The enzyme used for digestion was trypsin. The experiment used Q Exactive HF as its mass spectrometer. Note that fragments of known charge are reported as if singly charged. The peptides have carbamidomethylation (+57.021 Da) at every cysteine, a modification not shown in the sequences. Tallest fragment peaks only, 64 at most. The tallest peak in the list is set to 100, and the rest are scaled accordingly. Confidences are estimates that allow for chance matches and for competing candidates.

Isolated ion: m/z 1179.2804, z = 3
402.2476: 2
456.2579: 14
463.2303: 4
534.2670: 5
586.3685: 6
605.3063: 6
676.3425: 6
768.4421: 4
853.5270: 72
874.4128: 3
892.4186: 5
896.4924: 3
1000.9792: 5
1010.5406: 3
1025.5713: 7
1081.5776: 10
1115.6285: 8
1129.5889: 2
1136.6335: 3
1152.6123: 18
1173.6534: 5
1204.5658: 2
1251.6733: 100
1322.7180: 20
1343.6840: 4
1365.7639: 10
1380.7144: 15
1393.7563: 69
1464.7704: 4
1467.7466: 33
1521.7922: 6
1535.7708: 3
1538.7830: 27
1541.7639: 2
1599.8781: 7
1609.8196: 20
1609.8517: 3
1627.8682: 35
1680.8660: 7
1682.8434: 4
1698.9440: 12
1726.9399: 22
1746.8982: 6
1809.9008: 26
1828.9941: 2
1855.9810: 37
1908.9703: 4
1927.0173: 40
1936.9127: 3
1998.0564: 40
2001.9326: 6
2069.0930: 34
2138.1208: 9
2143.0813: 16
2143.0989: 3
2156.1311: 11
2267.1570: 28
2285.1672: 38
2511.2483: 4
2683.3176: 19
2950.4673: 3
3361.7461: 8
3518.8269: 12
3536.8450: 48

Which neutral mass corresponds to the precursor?
That works out to 3534.819 Da: (m/z − 1.00728) × 3.

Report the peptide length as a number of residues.
It contains 38 residues.

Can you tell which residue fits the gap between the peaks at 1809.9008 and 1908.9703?
A gap of 99.0695 fits valine (V), residue mass 99.0684.

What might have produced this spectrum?
* RALDALQGAGGAAVAAPHVEAAASEPEGDPAVALGAVR (99%)

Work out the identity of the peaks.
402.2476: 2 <y4>
456.2579: 14 <b4>
463.2303: 4 <internal PHVE>
534.2670: 5 <internal PHVEA>
586.3685: 6 <y6>
605.3063: 6 <internal PHVEAA>
676.3425: 6 <none>
768.4421: 4 <b7>
853.5270: 72 <y9>
874.4128: 3 <none>
892.4186: 5 <none>
896.4924: 3 <b9>
1000.9792: 5 <none>
1010.5406: 3 <b11>
1025.5713: 7 <y11>
1081.5776: 10 <b12>
1115.6285: 8 <none>
1129.5889: 2 <none>
1136.6335: 3 <none>
1152.6123: 18 <b13>
1173.6534: 5 <none>
1204.5658: 2 <none>
1251.6733: 100 <b14>
1322.7180: 20 <b15>
1343.6840: 4 <none>
1365.7639: 10 <a16>
1380.7144: 15 <y14>
1393.7563: 69 <b16>
1464.7704: 4 <none>
1467.7466: 33 <y15>
1521.7922: 6 <none>
1535.7708: 3 <none>
1538.7830: 27 <y16>
1541.7639: 2 <none>
1599.8781: 7 <a18>
1609.8196: 20 <y17>
1609.8517: 3 <b18-H2O>
1627.8682: 35 <b18>
1680.8660: 7 <y18>
1682.8434: 4 <none>
1698.9440: 12 <a19>
1726.9399: 22 <b19>
1746.8982: 6 <none>
1809.9008: 26 <y19>
1828.9941: 2 <none>
1855.9810: 37 <b20>
1908.9703: 4 <y20>
1927.0173: 40 <b21>
1936.9127: 3 <none>
1998.0564: 40 <b22>
2001.9326: 6 <none>
2069.0930: 34 <b23>
2138.1208: 9 <b24-H2O>
2143.0813: 16 <y22>
2143.0989: 3 <none>
2156.1311: 11 <b24>
2267.1570: 28 <b25-H2O>
2285.1672: 38 <b25>
2511.2483: 4 <b27>
2683.3176: 19 <b29>
2950.4673: 3 <b32>
3361.7461: 8 <b37>
3518.8269: 12 <none>
3536.8450: 48 <none>

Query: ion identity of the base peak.
Ion: b14. m/z: 1251.6733. Corresponds to the first 14 residues (RALDALQGAGGAAV), charge 1+.

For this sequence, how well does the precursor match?
The computed m/z is 1179.2799; the error is therefore +0.4 ppm.

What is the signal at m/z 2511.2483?
m/z 2511.2483 is identified as b27, representing the first 27 residues (RALDALQGAGGAAVAAPHVEAAASEPE), charge 1+.

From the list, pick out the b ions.
b4, b7, b9, b11, b12, b13, b14, b15, b16, b18, b19, b20, b21, b22, b23, b24, b25, b27, b29, b32 and b37.